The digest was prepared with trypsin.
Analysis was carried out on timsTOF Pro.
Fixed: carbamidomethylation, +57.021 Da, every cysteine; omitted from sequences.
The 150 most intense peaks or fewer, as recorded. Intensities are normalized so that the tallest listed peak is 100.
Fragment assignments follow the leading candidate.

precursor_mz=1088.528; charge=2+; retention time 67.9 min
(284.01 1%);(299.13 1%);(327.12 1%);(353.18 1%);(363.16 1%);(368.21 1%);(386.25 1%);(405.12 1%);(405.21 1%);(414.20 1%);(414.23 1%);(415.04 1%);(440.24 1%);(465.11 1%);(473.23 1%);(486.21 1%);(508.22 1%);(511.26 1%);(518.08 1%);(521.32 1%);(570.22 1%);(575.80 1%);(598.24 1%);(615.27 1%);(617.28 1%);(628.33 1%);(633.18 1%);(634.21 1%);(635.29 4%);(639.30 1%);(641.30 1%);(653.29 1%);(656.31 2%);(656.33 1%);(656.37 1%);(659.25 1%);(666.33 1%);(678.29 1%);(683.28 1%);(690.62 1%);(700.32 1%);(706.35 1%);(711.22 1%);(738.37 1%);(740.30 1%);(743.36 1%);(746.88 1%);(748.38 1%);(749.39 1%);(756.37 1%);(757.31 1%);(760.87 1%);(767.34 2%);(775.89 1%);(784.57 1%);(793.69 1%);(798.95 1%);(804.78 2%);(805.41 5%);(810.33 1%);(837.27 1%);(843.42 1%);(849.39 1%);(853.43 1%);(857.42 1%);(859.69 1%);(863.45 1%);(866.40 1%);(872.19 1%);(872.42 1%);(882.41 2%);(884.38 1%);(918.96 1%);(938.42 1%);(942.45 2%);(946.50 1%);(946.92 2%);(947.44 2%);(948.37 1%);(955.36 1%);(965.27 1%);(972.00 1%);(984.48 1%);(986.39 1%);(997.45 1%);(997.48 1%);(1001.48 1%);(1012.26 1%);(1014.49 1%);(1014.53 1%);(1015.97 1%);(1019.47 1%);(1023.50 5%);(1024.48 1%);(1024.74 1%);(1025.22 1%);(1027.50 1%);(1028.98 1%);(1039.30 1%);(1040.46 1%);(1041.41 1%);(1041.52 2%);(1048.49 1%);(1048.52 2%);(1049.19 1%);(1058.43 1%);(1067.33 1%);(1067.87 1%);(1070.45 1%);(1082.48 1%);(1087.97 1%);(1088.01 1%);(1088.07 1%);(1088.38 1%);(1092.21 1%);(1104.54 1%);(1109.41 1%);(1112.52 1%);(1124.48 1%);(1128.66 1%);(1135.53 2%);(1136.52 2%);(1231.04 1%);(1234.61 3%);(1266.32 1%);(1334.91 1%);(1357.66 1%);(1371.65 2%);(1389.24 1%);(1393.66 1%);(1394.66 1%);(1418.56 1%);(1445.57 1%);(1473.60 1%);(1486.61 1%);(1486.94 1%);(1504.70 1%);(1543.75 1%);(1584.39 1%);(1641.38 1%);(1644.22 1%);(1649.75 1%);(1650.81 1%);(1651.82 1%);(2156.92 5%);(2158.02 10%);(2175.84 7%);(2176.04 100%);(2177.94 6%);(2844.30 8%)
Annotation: 405.21 -> y3+ +TER; 635.29 -> y5+ +TE; 748.38 -> y6+ +I; 805.41 -> y7+ +G; 1048.52 -> y9+ +GW; 1135.53 -> y10+ +S; 1234.61 -> y11+ +V; 760.87 -> y14++ +QGT; 1649.75 -> y15+ +E; 882.41 -> y16++ +N; 946.92 -> y17++ +E; 656.33 -> b6+; 942.45 -> b9+ +QGT; 1041.52 -> b10+ +V; 1371.65 -> b13+ +SGW; 617.28 -> y5-H2O+; 938.42 -> y17-NH3++; 639.30 -> b6-NH3+; 767.34 -> b7-NH3+; 1023.50 -> b10-H2O+; 1024.48 -> b10-NH3+; 628.33 -> a6+; 2176.04 -> precursor+
Top hit: GLIENEQGTVSGWGITETER
Confidence: highly likely
Competing matches: none
PTMs: none
Molecular formula: C92H146N26O35
Theoretical neutral mass: 2175.0444 Da
Matched intensity: 50%
Backbone bonds with an ion: 11 of 19
Protein: Complement C1s subcomponent-like (c1s.2, A0A8C9YLK9)